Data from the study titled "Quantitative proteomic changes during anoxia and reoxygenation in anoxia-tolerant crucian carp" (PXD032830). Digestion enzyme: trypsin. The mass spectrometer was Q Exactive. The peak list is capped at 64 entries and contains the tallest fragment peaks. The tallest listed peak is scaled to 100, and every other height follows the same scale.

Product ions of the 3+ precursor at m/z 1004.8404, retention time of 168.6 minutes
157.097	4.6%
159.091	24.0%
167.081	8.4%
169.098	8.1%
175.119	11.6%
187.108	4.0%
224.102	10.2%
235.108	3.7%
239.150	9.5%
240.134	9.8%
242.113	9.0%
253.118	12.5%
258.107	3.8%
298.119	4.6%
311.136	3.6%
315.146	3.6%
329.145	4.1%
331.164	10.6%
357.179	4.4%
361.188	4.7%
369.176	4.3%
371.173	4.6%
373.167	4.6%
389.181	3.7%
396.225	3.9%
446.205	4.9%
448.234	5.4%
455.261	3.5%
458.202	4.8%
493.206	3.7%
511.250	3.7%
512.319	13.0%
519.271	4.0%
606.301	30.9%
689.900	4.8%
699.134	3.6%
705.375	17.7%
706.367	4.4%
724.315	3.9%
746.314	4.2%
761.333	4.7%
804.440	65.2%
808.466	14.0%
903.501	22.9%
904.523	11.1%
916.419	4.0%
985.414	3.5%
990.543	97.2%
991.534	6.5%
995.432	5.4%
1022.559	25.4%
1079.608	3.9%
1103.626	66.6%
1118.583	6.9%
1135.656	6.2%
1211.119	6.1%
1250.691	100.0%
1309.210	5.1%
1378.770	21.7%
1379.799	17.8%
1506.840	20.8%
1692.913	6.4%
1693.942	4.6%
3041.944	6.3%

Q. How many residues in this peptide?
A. It has 27 residues.

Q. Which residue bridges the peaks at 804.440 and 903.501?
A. They sit 99.061 apart, and that matches valine (V) (residue mass 99.068).

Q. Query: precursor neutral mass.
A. With 1.00728 as the proton mass, (m/z − 1.00728) × 3 = 3011.499 Da.

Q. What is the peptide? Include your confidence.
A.
  FGPSGFNADVQEAWQKFLSVVVSALC(+57.02)R (near certain)

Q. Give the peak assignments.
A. immonium W at 159.091 | internal-SV-H2O at 169.098 | y1 at 175.119 | internal-SV at 187.108 | internal-GPS-H2O at 224.102 | internal-GPS at 242.113 | internal-QE at 258.107 | internal-QEA-H2O at 311.136 | internal-WQ at 315.146 | internal-QEA at 329.145 | internal-VQE at 357.179 | a4 at 361.188 | b4-H2O at 371.173 | b4 at 389.181 | b5 at 446.205 | y3 at 448.234 | y4 at 519.271 | y5 at 606.301 | y12²⁺ at 689.900 | y6 at 705.375 | b8-NH3 at 761.333 | y7 at 804.440 | y8 at 903.501 | y9 at 990.543 | y10 at 1103.626 | y11 at 1250.691 | y12 at 1378.770 | y13 at 1506.840 | y14 at 1692.913

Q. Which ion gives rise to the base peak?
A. Peak m/z 1250.691 -> y11: the last 11 residues (FLSVVVSALCR), charge 1+.

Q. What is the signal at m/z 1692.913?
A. The signal at m/z 1692.913 corresponds to y14, namely the last 14 residues (WQKFLSVVVSALCR), charge 1+.